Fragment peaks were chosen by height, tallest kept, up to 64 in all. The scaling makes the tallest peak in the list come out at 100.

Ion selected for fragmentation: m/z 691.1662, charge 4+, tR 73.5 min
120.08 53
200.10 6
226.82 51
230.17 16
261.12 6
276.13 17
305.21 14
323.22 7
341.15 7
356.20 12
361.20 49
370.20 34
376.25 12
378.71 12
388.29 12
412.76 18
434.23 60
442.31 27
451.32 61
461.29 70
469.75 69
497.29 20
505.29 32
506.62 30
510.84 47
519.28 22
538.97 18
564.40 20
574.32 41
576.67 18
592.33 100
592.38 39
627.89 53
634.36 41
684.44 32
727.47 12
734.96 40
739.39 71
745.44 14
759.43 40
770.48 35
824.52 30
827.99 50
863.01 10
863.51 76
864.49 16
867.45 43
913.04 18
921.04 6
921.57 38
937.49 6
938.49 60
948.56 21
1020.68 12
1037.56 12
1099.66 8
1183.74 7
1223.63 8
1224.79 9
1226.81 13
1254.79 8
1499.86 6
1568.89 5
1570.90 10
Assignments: 451.32: y1, 564.40: y2, 727.47: y3, 824.52: y4, 412.76: y4^2, 921.57: y5, 461.29: y5^2, 634.36: b6^2, 759.43: b8^2, 506.62: b8^3, 538.97: b9^3, 864.49: b10^2, 576.67: b10^3, 921.04: b11^2, 574.32: b3-NH3, 305.21: cleaved tag
Call: [+304.2071]-SAQDEK[+304.2071]LHPLLPPYIK[+304.2071] 99%
Calculated mass: 2760.6360 Da | Mass error: -0.1 ppm | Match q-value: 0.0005 | Taxon: Bdellovibrio bacteriovorus | Observed mass: 2760.636 Da | Order taken from the database: S1-K6, L7-H8
Probably mixed in: [+304.2071]-AESFQAVADATLAYHK[+304.2071]K[+304.2071]/4 at m/z 691.40, with 505.29: b2, 592.33: b3, 739.39: b4, 867.45: b5, 938.49: b6, 1020.68: y3, 1037.56: b7, 1183.74: y4, 1254.79: y5

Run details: The sample was obtained from Bdellovibrio bacteriovorus HD100. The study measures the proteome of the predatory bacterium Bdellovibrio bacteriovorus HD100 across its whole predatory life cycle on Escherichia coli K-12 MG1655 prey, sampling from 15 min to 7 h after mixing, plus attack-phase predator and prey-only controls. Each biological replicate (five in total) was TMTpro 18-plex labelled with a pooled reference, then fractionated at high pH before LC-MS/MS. Sample details: strain: HD100 and K-12 MG1655; material: cell pellet; genotype: wild type; medium: Ca/HEPES buffer. Protease: trypsin. Which instrument? Orbitrap Fusion Lumos.